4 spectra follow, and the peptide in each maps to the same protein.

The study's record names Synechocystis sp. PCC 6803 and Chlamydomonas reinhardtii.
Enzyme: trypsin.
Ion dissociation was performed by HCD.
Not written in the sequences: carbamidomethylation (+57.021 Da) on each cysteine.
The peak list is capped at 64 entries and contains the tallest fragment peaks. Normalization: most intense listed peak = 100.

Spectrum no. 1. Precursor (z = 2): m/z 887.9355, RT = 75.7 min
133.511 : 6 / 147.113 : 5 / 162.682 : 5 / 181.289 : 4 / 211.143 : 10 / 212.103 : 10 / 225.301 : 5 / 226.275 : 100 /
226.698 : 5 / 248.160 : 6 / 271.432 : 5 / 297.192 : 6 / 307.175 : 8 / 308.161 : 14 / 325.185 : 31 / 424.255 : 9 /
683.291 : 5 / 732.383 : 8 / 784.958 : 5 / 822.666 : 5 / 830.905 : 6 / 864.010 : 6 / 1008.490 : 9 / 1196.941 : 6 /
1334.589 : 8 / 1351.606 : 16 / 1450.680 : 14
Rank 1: NPLVNNDFENAEGLTK, probability 99%
Peak assignments:
* 147.113 = y1
* 248.160 = y2
* 732.383 = y7
* 1008.490 = y9
* 1351.606 = y12
* 1450.680 = y13
* 830.905 = y15(2+)
* 212.103 = b2
* 325.185 = b3
* 424.255 = b4
* 1334.589 = y12-NH3
* 307.175 = b3-H2O
* 308.161 = b3-NH3
* 297.192 = a3
* 211.143 = int(PL)

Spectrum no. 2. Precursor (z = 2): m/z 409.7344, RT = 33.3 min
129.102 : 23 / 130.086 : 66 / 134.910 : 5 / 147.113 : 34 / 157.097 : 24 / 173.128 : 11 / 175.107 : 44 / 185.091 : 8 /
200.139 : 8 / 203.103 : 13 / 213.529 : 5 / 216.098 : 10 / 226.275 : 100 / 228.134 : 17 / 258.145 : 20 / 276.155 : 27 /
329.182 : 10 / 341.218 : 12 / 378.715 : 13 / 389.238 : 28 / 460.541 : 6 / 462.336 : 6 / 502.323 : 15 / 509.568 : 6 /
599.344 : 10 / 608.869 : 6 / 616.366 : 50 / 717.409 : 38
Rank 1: TTNLLEK, probability 99%
Peak assignments:
* 147.113 = y1
* 276.155 = y2
* 389.238 = y3
* 502.323 = y4
* 616.366 = y5
* 717.409 = y6
* 203.103 = b2
* 129.102 = y1-H2O
* 130.086 = y1-NH3
* 258.145 = y2-H2O
* 599.344 = y5-NH3
* 185.091 = b2-H2O
* 175.107 = a2
* 200.139 = int(NL-CO)
* 216.098 = int(TN)
* 228.134 = int(NL)
* 329.182 = int(TNL)
* 341.218 = int(NLL)

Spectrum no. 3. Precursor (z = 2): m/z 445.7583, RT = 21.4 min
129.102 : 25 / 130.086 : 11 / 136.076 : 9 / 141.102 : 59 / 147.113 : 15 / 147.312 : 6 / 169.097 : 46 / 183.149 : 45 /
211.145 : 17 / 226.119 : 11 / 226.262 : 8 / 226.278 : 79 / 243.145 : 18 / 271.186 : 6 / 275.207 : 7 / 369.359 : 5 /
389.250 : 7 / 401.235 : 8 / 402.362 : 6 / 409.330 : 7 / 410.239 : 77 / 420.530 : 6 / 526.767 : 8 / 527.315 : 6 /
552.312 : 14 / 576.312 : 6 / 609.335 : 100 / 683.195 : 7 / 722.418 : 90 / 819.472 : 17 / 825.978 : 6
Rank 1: APLGYNKK, probability 99%
Peak assignments:
* 147.113 = y1
* 275.207 = y2
* 389.250 = y3
* 552.312 = y4
* 609.335 = y5
* 722.418 = y6
* 819.472 = y7
* 410.239 = y7(2+)
* 169.097 = b2
* 129.102 = y1-H2O
* 130.086 = y1-NH3
* 141.102 = a2
* 183.149 = int(PL-CO)
* 211.145 = int(PL)
* 243.145 = int(NK)
* 136.076 = immonium Y

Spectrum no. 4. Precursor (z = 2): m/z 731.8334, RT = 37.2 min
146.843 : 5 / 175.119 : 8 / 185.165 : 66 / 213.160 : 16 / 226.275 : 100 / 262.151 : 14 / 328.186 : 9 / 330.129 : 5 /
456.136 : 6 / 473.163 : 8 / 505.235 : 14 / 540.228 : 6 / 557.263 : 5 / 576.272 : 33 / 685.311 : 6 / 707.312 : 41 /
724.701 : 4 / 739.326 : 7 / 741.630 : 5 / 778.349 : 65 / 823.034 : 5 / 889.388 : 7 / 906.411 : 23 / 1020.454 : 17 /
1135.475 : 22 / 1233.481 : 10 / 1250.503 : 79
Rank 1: LVDDNQAMANESR, probability 99%
Peak assignments:
* 175.119 = y1
* 262.151 = y2
* 505.235 = y4
* 576.272 = y5
* 707.312 = y6
* 778.349 = y7
* 906.411 = y8
* 1020.454 = y9
* 1135.475 = y10
* 1250.503 = y11
* 213.160 = b2
* 328.186 = b3
* 685.311 = b6
* 889.388 = y8-NH3
* 1233.481 = y11-NH3
* 540.228 = b5-NH3
* 739.326 = b7-NH3
* 185.165 = a2
* 330.129 = int(VDD)
* 473.163 = int(DDNQ)

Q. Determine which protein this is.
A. Small ribosomal subunit protein uS3c (rps3, Q08365, Chlamydomonas reinhardtii).

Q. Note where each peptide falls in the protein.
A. APLGYNKK (321-328), LVDDNQAMANESR (466-478), NPLVNNDFENAEGLTK (555-570), TTNLLEK (605-611).

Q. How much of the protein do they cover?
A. 44 of the 712 residues, or 6%.